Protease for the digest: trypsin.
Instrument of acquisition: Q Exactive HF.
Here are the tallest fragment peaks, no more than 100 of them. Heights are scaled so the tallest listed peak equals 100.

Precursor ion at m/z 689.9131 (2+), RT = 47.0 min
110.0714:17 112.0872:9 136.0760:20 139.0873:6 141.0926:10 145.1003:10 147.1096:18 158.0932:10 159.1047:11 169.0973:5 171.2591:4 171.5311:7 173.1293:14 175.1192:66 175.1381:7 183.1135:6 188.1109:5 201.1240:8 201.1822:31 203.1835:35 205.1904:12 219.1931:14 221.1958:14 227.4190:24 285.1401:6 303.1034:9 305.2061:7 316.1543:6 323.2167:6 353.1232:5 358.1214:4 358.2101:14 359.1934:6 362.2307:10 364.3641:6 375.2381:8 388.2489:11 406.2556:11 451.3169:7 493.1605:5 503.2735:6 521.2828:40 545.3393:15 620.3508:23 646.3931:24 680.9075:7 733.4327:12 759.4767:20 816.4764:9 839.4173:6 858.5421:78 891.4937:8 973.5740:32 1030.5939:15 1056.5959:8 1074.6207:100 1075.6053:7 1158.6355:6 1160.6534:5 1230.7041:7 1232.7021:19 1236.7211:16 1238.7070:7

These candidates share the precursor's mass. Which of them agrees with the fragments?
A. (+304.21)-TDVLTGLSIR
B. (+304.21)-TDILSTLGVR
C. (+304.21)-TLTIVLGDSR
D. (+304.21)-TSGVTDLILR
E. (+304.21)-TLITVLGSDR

Answer A: (+304.21)-TDVLTGLSIR.

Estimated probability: 0.99
Annotated peaks: {"175.1192": "y1", "375.2381": "y3", "545.3393": "y5", "646.3931": "y6", "759.4767": "y7", "858.5421": "y8", "973.5740": "y9", "406.2556": "b1", "521.2828": "b2", "620.3508": "b3", "733.4327": "b4", "891.4937": "b6", "158.0932": "y1-NH3", "358.2101": "y3-NH3", "503.2735": "b2-H2O", "816.4764": "b5-H2O", "680.9075": "p-H2O++", "173.1293": "internal LS-CO", "183.1135": "internal LS-H2O", "201.1240": "internal LS", "359.1934": "internal TGLS", "112.0872": "immonium R-NH3"}